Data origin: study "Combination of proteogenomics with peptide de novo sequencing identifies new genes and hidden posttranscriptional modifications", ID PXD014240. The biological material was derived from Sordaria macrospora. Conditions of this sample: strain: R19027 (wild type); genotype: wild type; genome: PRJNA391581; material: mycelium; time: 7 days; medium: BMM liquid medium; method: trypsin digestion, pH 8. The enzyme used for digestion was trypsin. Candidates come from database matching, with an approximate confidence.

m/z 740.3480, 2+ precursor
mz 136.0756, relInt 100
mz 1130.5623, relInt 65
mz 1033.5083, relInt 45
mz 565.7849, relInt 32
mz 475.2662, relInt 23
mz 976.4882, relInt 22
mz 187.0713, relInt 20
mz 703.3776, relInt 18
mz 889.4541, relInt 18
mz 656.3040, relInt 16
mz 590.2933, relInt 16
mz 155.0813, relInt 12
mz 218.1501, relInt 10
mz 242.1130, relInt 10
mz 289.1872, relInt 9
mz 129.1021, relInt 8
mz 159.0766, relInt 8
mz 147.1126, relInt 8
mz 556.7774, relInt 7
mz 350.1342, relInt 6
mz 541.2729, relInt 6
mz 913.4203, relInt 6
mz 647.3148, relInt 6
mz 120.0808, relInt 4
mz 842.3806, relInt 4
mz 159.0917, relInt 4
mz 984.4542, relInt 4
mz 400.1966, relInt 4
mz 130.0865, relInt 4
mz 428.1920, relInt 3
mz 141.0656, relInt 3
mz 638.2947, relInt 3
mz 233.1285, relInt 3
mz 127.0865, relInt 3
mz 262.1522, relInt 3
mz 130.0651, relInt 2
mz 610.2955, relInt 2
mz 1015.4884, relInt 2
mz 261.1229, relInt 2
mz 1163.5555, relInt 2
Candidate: GEYPGSWLDWAAK
Estimated confidence: 0.99
Molecular formula: C70H94N16O20
Error: -1.1 ppm
Matched intensity: 92%
Bonds covered: 11 of 12
Protein's organism: Sordaria macrospora
Residues whose order the peaks leave open: G1-E2
Interpreted peaks: 127.0865 is internal PG-CO; 129.1021 is y1-H2O; 130.0865 is y1-NH3; 136.0756 is imm. Y; 147.1126 is y1; 155.0813 is internal PG; 159.0766 is a2; 159.0917 is imm. W; 187.0713 is b2; 218.1501 is y2; 233.1285 is internal YP-CO; 242.1130 is internal PGS; 261.1229 is internal YP; 289.1872 is y3; 350.1342 is b3; 428.1920 is internal PGSW; 475.2662 is y4; 541.2729 is internal PGSWL; 556.7774 is y10-H2O++; 565.7849 is y10++; 590.2933 is y5; 647.3148 is y11++; 656.3040 is internal PGSWLD; 703.3776 is y6; 889.4541 is y7; 976.4882 is y8; 1033.5083 is y9; 1130.5623 is y10